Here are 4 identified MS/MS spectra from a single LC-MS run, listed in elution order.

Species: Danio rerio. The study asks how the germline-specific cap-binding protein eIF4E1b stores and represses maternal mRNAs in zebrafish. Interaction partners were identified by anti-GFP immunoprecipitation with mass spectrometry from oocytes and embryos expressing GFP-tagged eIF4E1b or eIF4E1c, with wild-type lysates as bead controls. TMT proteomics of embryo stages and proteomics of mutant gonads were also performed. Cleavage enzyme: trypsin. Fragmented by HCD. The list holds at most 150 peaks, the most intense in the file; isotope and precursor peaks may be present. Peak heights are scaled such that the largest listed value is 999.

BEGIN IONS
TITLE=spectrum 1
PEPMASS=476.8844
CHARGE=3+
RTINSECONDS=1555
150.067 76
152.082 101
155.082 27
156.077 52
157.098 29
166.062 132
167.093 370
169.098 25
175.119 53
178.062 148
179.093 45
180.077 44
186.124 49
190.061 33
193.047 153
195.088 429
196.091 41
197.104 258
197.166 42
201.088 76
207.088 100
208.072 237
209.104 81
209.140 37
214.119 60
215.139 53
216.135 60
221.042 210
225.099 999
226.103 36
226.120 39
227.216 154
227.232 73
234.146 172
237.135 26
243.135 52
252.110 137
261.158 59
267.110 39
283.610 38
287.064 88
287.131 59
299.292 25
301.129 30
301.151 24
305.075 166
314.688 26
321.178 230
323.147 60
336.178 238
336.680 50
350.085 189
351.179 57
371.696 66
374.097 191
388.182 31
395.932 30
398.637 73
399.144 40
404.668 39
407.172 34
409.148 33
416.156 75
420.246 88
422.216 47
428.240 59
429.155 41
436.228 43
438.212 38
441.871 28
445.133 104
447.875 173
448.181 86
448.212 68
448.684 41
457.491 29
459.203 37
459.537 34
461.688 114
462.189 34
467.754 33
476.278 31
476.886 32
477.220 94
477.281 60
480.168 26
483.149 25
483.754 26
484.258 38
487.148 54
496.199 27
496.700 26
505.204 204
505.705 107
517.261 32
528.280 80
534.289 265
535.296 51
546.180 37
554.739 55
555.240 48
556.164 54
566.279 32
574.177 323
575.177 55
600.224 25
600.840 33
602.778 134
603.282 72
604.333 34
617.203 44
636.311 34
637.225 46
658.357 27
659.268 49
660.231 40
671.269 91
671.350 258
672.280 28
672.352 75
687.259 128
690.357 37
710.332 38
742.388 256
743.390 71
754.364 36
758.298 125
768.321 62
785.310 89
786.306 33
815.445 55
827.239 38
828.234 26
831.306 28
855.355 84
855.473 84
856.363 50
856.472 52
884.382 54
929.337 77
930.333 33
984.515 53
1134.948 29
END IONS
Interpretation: SHC[+45.9877]AEIAHNVSSK
P(correct): 0.90
Also possible: nothing close
Fragment ions: 225.099 [b(2)], 574.177 [b(5)], 534.289 [y(5)], 197.104 [a(2)], 671.350 [y(6)], 742.388 [y(7)], 336.178 [y(6)²⁺], 321.178 [y(3)], 221.042 [internal C[+45.9877]A], 505.204 [b(9)²⁺], 374.097 [b(3)], 350.085 [internal C[+45.9877]AE], 447.875 [y(12)³⁺], 234.146 [y(2)], 193.047 [internal C[+45.9877]A-CO], 252.110 [internal HN], 602.778 [y(11)²⁺], 687.259 [b(6)], 758.298 [b(7)], 505.705 [b(9)²⁺ isotope], 445.133 [b(4)], 207.088 [b(2)-H2O], 287.064 [internal HC[+45.9877]], 420.246 [y(4)], 448.181 [b(8)²⁺], 855.473 [y(8)], 209.104 [internal AH], 528.280 [y(10)²⁺], 201.088 [internal AE], 672.352 [y(6) isotope], 603.282 [y(11)²⁺ isotope], 743.390 [y(7) isotope], 448.212 [y(12)³⁺ isotope], 371.696 [y(7)²⁺], 323.147 [internal AHN], 214.119 [internal NV], 216.135 [y(2)-H2O], 428.240 [y(8)²⁺], 351.179 [internal HNV], 554.739 [b(10)²⁺], 575.177 [b(5) isotope], 487.148 [internal HC[+45.9877]AE], 556.164 [b(5)-H2O], 984.515 [y(9)], 215.139 [internal EI-CO], 243.135 [internal EI], 856.472 [y(8) isotope], 535.296 [y(5) isotope], 336.680 [y(6)²⁺ isotope], 186.124 [internal NV-CO], 659.268 [a(6)], 555.240 [b(10)²⁺ isotope], 422.216 [internal AHNV], 448.684 [b(8)²⁺ isotope], 438.212 [internal HNVS], 546.180 [a(5)], 226.103 [b(2) isotope], 476.886 [precursor³⁺], 517.261 [y(5)-NH3], 388.182 [internal NVSS], 496.199 [b(9)-H2O²⁺], 483.754 [y(9)-H2O²⁺], 496.700 [b(9)-H2O²⁺ isotope], 301.151 [internal NVS]

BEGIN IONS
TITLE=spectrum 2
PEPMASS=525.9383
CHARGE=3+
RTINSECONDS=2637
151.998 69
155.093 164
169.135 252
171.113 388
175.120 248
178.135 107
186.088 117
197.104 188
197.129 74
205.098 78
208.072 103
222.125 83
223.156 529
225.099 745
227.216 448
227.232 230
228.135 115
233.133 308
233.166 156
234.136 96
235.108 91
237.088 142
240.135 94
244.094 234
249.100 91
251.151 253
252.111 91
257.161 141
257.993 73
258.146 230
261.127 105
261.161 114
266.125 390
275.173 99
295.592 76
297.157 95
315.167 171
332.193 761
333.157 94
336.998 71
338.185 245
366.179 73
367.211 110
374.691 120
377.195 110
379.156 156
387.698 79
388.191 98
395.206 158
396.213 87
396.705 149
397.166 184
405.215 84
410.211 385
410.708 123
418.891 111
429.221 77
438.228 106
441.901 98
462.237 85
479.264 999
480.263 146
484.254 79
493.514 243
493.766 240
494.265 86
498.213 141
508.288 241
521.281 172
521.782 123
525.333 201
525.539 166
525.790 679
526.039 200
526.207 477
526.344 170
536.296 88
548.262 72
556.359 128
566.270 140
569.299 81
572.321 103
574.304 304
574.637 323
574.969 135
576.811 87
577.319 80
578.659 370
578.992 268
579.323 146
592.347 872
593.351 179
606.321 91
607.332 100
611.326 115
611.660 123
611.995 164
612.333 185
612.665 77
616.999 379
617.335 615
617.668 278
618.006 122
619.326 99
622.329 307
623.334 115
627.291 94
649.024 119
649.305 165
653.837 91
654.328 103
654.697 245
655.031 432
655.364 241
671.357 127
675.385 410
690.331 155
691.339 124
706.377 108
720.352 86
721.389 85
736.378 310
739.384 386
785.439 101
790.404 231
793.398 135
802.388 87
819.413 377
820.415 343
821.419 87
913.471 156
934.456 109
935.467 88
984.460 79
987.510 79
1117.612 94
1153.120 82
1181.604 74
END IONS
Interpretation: AVSHLNNTM[+15.9949]LFGQK
P(correct): 0.99
Also possible: nothing close
Fragment ions: 479.264 [y(4)], 592.347 [y(5)], 332.193 [y(3)], 675.385 [y(6)-CH4SO], 171.113 [b(2)], 739.384 [y(6)], 410.211 [b(8)-H2O²⁺], 819.413 [b(8)-H2O], 820.415 [b(8)-H2O isotope], 736.378 [b(7)], 622.329 [b(6)], 338.185 [internal SHL], 508.288 [b(5)], 258.146 [b(3)], 593.351 [y(5) isotope], 315.167 [y(3)-NH3], 395.206 [b(4)], 480.263 [y(4) isotope], 257.161 [y(2)-H2O], 623.334 [b(6) isotope], 367.211 [a(4)], 377.195 [b(4)-H2O], 275.173 [y(2)], 240.135 [y(4)²⁺], 333.157 [internal FGQ], 396.213 [b(4) isotope], 821.419 [b(8)-H2O 2nd isotope], 462.237 [y(4)-NH3], 984.460 [b(9)], 1181.604 [y(10)]

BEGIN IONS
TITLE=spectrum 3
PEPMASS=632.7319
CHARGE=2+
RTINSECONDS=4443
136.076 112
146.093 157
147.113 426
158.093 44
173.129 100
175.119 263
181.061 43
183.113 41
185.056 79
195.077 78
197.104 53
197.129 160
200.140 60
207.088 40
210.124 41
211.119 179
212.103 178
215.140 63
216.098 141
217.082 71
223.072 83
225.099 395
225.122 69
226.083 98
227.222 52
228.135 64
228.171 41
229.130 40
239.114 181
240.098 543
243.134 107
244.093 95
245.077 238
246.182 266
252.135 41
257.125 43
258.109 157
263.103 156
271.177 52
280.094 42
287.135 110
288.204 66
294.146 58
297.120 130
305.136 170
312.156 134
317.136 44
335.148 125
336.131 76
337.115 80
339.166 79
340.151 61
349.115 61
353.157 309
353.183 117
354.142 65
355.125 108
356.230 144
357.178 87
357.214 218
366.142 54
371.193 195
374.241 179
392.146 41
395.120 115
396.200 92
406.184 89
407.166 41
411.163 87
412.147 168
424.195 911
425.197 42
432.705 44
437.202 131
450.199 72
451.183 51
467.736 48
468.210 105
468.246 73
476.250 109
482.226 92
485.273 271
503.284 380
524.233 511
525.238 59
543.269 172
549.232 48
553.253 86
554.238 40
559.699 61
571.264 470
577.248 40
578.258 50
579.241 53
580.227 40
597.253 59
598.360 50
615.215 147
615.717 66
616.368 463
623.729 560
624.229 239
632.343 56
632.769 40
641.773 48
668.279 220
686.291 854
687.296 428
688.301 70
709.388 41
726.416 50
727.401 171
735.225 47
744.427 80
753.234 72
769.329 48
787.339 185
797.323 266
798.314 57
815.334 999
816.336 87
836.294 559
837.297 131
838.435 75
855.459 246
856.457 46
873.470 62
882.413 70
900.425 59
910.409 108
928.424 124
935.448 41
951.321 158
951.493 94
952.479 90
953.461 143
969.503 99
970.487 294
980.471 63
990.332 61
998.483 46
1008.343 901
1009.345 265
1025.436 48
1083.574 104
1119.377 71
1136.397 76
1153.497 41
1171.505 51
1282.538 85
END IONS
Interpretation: QQGDC[+45.9877]YSC[+45.9877]LR
P(correct): 0.90
Also possible: nothing close
Fragment ions: 1008.343 [y(8)], 623.729 [precursor-H2O²⁺], 836.294 [y(6)], 240.098 [b(2)-NH3], 524.233 [y(4)], 1009.345 [y(8) isotope], 175.119 [y(1)], 624.229 [precursor-H2O²⁺ isotope], 239.114 [b(2)-H2O], 412.147 [b(4)-NH3], 951.321 [y(7)], 437.202 [y(3)], 837.297 [y(6) isotope], 297.120 [b(3)-NH3], 335.148 [y(5)-H2O²⁺], 136.076 [immonium Y], 411.163 [b(4)-H2O], 1136.397 [y(9)], 1119.377 [y(9)-NH3], 288.204 [y(2)], 990.332 [y(8)-H2O], 559.699 [y(9)-H2O²⁺], 525.238 [y(4) isotope], 271.177 [y(2)-NH3], 158.093 [y(1)-NH3], 257.125 [b(2)], 229.130 [a(2)]

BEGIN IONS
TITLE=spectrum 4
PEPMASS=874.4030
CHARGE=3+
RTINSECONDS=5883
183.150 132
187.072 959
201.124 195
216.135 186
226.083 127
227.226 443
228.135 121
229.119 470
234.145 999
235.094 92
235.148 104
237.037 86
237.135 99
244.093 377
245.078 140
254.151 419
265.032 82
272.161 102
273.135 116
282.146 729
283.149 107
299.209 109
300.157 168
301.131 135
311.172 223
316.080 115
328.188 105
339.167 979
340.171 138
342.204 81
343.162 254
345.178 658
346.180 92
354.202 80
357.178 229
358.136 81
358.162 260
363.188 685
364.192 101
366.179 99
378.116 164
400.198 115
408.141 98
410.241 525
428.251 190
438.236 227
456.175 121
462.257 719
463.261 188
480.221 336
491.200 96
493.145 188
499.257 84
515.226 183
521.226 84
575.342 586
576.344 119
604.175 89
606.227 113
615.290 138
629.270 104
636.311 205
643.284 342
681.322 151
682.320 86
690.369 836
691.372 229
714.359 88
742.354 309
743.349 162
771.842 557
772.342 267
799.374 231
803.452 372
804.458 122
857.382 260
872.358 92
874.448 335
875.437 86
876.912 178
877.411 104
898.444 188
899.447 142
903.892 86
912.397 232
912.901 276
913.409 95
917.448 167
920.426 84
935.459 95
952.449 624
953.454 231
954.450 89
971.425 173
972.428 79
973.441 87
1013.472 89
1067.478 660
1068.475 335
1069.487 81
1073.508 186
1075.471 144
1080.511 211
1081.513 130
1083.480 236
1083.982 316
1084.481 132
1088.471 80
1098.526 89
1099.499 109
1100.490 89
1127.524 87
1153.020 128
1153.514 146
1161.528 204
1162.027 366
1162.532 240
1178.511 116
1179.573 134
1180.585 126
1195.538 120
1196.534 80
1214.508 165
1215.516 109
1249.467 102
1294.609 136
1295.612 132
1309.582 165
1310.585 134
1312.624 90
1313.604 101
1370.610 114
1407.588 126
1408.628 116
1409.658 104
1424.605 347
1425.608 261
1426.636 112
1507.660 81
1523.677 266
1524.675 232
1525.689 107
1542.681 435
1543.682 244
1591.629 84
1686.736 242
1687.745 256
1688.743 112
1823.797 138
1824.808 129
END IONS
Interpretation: EGLGVNEVHYVDNQDC[+45.9877]IDLVESK
P(correct): 0.90
Also possible: nothing close
Fragment ions: 234.145 [y(2)], 339.167 [b(4)-H2O], 187.072 [b(2)], 690.369 [y(6)], 282.146 [b(3)-H2O], 462.257 [y(4)], 363.188 [y(3)], 1067.478 [y(9)], 345.178 [y(3)-H2O], 952.449 [y(8)], 575.342 [y(5)], 229.119 [internal EV], 244.093 [internal NE], 803.452 [y(7)], 1162.027 [y(20)²⁺ isotope], 1424.605 [y(12)], 480.221 [internal NEVH], 1068.475 [y(9) isotope], 1083.982 [y(18)²⁺ isotope], 912.901 [y(15)²⁺ isotope], 1523.677 [y(13)], 1425.608 [y(12) isotope], 1687.745 [y(14) isotope], 343.162 [internal VNE], 1686.736 [y(14)], 1162.532 [y(20)²⁺ 2nd isotope], 1083.480 [y(18)²⁺], 1524.675 [y(13) isotope], 912.397 [y(15)²⁺], 953.454 [y(8) isotope], 357.178 [b(4)], 691.372 [y(6) isotope], 438.236 [b(5)-H2O], 1080.511 [b(10)-H2O], 1161.528 [y(20)²⁺], 201.124 [internal EV-CO], 493.145 [internal DC[+45.9877]ID], 463.261 [y(4) isotope], 216.135 [y(2)-H2O], 515.226 [internal HYVD], 300.157 [b(3)], 917.448 [b(9)-H2O], 1309.582 [y(11)], 378.116 [internal DC[+45.9877]I], 681.322 [b(7)-H2O], 1153.514 [y(20)-NH3²⁺ isotope], 1823.797 [y(15)], 340.171 [b(4)-H2O isotope], 1294.609 [b(12)-H2O], 301.131 [internal HY], 1310.585 [y(11) isotope], 1179.573 [b(11)-H2O], 1084.481 [y(18)²⁺ 2nd isotope], 1295.612 [b(12)-H2O isotope], 1081.513 [b(10)-H2O isotope], 1824.808 [y(15) isotope], 1153.020 [y(20)-NH3²⁺], 226.083 [internal NE-H2O], 1407.588 [y(12)-NH3], 1180.585 [b(11)-H2O isotope], 804.458 [y(7) isotope], 228.135 [internal GLG], 1195.538 [y(10)], 576.344 [y(5) isotope], 273.135 [internal HY-CO], 1178.511 [y(10)-NH3], 400.198 [internal VHY], 1688.743 [y(14) 2nd isotope], 1525.689 [y(13) 2nd isotope], 283.149 [b(3)-H2O isotope], 328.188 [internal DLV], 235.148 [y(2) isotope], 272.161 [a(3)], 364.192 [y(3) isotope], 237.135 [internal VH], 366.179 [internal EVH], 491.200 [internal C[+45.9877]IDL], 913.409 [y(15)²⁺ 2nd isotope], 935.459 [b(9)], 346.180 [y(3)-H2O isotope], 1312.624 [b(12)], 954.450 [y(8) 2nd isotope], 1098.526 [b(10)], 682.320 [b(7)-H2O isotope], 903.892 [y(15)-NH3²⁺], 237.037 [internal DC[+45.9877]-CO], 265.032 [internal DC[+45.9877]], 1069.487 [y(9) 2nd isotope], 342.204 [internal IDL], 358.136 [internal DNQ], 1196.534 [y(10) isotope]